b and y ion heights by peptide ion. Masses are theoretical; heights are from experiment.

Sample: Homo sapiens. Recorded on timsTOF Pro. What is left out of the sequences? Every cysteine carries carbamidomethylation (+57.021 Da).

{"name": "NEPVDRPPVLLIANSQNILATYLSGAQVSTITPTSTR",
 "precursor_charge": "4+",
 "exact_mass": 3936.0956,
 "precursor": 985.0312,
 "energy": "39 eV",
 "mz_array": [561.299,615.846,662.347,707.906,775.431,963.511,1004.516,1062.579,1128.621,1190.638,1205.135,1210.153,1266.695,1310.211,1318.696],
 "intensity_array": [33,100,63,79,77,67,95,56,39,15,29,73,23,53,39],
 "label": ["y5+","b11++","y6+","b13++","y7+","y9+","b9+","y10+","b21++","y11+","y23++","b22++","b23++","b24++","y13+"]}

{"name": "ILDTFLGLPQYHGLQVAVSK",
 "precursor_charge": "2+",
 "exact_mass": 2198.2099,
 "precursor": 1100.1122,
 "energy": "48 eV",
 "mz_array": [404.250,443.250,503.319,590.318,703.403,760.424,801.483,873.508,938.542,1098.619,1101.605,1326.716],
 "intensity_array": [68,76,59,77,44,63,63,73,37,42,100,95],
 "label": ["y4+","b4+","y5+","b5+","b6+","b7+","y8+","b8+","y9+","b10+","y10+","y12+"]}

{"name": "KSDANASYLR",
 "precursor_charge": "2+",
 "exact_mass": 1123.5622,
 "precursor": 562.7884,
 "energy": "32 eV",
 "mz_array": [538.298,609.336,723.378,837.374,909.442,950.458,996.474],
 "intensity_array": [100,57,76,7,66,30,100],
 "label": ["y4+","y5+","y6+","b8+","y8+","b9+","y9+"]}